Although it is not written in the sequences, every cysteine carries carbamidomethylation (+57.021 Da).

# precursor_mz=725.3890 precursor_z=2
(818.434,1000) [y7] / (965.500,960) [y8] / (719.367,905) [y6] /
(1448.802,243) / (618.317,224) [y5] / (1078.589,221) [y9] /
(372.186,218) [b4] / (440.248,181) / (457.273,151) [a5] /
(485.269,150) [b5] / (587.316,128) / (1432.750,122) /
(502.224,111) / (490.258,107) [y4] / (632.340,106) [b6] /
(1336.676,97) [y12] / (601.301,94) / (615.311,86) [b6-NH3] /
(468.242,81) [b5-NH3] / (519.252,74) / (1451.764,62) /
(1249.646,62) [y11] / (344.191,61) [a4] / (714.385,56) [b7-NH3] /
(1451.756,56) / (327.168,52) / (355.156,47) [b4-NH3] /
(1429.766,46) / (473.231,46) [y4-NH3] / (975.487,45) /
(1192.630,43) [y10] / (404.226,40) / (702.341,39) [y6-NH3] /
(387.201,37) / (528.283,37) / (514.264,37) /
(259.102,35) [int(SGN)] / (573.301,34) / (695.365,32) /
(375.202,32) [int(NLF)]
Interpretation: LSGNLFVTQSLDR
ID confidence: secure, 99%
Modified residues: none | Matched intensity: 77% | Backbone bonds with an ion: 9 of 12 | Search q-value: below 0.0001 | Observed mass: 1448.763 Da

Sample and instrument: Digestion enzyme: trypsin. The mass spectrometer used for acquisition was timsTOF Pro.